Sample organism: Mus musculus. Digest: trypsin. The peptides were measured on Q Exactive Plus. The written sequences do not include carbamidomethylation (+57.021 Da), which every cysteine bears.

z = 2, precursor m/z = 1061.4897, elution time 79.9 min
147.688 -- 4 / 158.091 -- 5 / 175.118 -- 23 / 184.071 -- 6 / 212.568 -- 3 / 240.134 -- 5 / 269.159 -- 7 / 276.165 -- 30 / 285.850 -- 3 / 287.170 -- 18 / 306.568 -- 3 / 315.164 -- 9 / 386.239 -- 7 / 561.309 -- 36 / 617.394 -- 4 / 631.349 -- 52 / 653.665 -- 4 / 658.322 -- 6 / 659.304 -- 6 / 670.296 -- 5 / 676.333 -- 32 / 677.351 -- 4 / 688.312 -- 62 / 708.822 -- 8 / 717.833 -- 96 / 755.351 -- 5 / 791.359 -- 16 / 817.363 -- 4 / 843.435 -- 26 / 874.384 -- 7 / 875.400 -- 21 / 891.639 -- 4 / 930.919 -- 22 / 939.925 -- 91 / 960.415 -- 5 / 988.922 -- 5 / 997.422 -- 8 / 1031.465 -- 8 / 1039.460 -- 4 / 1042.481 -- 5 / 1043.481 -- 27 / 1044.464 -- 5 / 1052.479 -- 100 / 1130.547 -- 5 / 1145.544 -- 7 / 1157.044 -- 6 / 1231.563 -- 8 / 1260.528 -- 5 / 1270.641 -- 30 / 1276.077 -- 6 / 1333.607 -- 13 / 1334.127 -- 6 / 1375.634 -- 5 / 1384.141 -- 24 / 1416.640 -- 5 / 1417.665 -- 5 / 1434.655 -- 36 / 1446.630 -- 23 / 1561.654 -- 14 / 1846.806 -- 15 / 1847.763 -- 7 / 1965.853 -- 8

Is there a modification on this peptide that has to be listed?
Negative.

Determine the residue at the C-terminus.
R (arginine).

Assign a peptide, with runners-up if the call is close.
KDELSDWSLAGEDDRETR
Assignment confidence: 99%
Other contenders: none

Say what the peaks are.
175.118 = y1, 276.165 = y2, 561.309 = y4, 676.333 = y5, 791.359 = y6, 1434.655 = y12, 717.833 = y12 2+, 875.400 = y15 2+, 939.925 = y16 2+, 997.422 = y17 2+, 688.312 = b6, 874.384 = b7, 1145.544 = b10, 1446.630 = b13, 1561.654 = b14, 1846.806 = b16, 158.091 = y1-NH3, 658.322 = y5-H2O, 659.304 = y5-NH3, 1231.563 = y11-NH3, 1416.640 = y12-H2O, 708.822 = y12-H2O 2+, 930.919 = y16-H2O 2+, 988.922 = y17-NH3 2+, 670.296 = b6-H2O, 1052.479 = prec-H2O 2+

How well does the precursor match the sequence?
Computed m/z 1061.4878, giving +1.8 ppm error.

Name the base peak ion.
The signal at m/z 1052.479 is annotated prec-H2O 2+: the whole peptide after loss of water.